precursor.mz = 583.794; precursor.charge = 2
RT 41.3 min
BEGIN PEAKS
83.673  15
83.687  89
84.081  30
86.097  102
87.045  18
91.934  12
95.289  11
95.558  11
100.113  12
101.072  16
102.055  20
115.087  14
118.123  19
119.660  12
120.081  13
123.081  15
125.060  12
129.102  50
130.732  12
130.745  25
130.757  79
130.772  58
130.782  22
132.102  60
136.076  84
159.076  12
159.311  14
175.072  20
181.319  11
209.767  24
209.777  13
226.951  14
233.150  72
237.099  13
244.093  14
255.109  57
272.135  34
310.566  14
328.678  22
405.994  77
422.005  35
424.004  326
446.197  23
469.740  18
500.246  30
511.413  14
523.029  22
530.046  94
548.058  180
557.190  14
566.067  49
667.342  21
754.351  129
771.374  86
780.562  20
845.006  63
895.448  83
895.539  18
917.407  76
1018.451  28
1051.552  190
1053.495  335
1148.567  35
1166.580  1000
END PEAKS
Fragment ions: 132.102 is y1 | 233.150 is y2 | 667.342 is y5 | 895.448 is y7 | 1051.552 is y8 | 272.135 is b2 | 500.246 is b4 | 328.678 is b5^2 | 771.374 is b6 | 255.109 is b2-NH3 | 754.351 is b6-NH3 | 917.407 is b7-NH3 | 1018.451 is b8-NH3 | 1166.580 is prec | 86.097 is imm(L/I) | 102.055 is imm(E) | 136.076 is imm(Y)
Assignment: DRVERDYTI (99%)
Mods: none | Bonds covered: 7 of 8 | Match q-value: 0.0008 | From protein: Protein sidekick-2 (SDK2, Q58EX2) | Organism: Homo sapiens | Precursor neutral mass: 1165.573 Da | Order taken from the database: V3-E4

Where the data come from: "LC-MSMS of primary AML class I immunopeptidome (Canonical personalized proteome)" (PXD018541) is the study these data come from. The specimen is from Homo sapiens. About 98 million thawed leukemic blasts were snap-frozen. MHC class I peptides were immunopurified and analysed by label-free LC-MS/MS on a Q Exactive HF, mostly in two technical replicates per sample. Recorded for this sample: material: leukemic blasts; clinical group: acute myeloid leukemia; extract: MHC class I peptides. The workflow contained no protease digestion step. MS used: Q Exactive HF.